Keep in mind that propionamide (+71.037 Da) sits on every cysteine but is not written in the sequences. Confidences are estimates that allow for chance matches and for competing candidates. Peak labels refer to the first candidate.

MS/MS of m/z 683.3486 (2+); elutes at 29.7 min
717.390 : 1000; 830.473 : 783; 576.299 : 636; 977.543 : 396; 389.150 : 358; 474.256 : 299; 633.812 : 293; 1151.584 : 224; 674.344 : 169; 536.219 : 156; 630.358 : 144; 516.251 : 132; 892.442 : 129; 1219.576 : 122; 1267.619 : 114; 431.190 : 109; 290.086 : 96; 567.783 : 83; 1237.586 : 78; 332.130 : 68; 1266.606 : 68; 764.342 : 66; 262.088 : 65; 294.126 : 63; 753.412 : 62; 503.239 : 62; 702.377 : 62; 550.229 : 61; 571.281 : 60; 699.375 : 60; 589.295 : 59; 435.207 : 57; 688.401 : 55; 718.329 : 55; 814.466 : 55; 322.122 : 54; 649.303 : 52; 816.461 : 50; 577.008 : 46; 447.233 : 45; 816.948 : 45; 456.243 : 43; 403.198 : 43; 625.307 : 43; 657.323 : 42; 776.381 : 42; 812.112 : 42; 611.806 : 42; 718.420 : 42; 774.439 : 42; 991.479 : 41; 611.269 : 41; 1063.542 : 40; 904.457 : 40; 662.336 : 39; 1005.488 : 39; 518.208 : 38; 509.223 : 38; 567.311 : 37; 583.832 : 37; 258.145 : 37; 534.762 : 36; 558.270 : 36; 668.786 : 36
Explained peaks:
- 474.256: y4+
- 630.358: y5+ +R
- 717.390: y6+ +S
- 830.473: y7+ +L
- 977.543: y8+ +F
- 1151.584: y9+ +C
- 576.299: y9++
- 1266.606: y10+ +D
- 633.812: y10++
- 389.150: b3+ +VDC
- 536.219: b4+ +F
- 649.303: b5+ +L
- 892.442: b7+ +SR
- 1219.576: b10+ +PTE
- 258.145: y2-H2O+
- 456.243: y4-H2O+
- 699.375: y6-H2O+
- 567.783: y9-NH3++
- 518.208: b4-H2O+
- 718.329: b6-H2O+
- 674.344: prec-H2O++
- 294.126: int CF-CO
- 322.122: int CF
- 435.207: int CFL
Possible peptides: {"VDCFLSRPTEK": 0.99}
PTMs: only the fixed ones
Chemical formula: C59H96N16O19S
Share of listed intensity explained: 71%
Backbone bonds with an ion: 8 of 10
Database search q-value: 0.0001
Residues the ladder does not order: P8-E10

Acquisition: Source species: Homo sapiens. Peptides were generated by digestion with trypsin. The peptides were measured on timsTOF Pro.